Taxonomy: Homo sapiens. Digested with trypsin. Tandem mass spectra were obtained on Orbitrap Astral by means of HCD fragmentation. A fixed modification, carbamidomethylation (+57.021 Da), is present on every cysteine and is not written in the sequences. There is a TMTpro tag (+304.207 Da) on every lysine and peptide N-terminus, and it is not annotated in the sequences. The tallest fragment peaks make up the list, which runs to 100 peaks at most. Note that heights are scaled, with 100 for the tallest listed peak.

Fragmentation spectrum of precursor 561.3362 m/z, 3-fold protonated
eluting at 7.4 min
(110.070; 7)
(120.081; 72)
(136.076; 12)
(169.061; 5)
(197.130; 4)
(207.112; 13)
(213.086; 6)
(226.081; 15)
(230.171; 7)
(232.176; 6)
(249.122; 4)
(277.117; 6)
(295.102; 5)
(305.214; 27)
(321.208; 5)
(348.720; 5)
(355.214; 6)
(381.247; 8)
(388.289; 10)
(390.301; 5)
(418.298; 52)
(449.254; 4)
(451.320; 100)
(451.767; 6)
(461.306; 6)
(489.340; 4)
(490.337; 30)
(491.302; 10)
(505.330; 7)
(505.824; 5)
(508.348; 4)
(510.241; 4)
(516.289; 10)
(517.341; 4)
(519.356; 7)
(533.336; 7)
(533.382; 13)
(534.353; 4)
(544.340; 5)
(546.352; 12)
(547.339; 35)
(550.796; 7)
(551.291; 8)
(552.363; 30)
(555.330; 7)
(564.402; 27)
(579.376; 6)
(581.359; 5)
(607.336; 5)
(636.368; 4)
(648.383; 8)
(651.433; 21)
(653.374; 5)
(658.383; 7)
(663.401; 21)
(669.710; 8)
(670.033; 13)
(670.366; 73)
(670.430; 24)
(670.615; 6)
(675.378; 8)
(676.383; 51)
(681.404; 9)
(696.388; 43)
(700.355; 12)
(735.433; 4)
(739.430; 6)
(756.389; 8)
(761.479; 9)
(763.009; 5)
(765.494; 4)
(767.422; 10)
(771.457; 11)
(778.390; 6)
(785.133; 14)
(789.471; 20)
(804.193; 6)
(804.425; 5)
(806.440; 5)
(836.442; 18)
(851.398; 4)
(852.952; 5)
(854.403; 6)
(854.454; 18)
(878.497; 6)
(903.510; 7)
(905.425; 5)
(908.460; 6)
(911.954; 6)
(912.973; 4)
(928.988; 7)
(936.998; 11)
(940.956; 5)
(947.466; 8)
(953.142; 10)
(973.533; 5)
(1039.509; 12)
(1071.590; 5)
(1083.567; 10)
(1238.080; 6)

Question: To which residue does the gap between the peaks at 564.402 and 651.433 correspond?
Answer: Here the gap is 87.031, a match for serine (S) with its residue mass of 87.032.

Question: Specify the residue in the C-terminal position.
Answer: K = lysine.

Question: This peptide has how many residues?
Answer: The peptide has 9 residues.

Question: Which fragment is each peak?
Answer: 451.320: y_1 +K; 564.402: y_2 +L; 651.433: y_3 +S; 418.298: b_1 +I; 547.339: b_2 +E; 676.383: b_3 +E; 789.471: b_4 +L; 903.510: b_5 +N; 761.479: y_4-18; 381.247: y_4-18^2; 771.457: b_4-18; 390.301: a_1; 648.383: a_3; 555.330: precursor-18^3; 305.214: cleaved tag

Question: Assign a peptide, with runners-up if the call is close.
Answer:
1. IEELNQSLK	almost certain

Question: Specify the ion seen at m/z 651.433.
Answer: The signal at m/z 651.433 is annotated y_3: the last 3 residues (SLK), charge 1+.

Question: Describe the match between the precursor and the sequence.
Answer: Referenced to the computed m/z of 561.3375, the error is -2.4 ppm.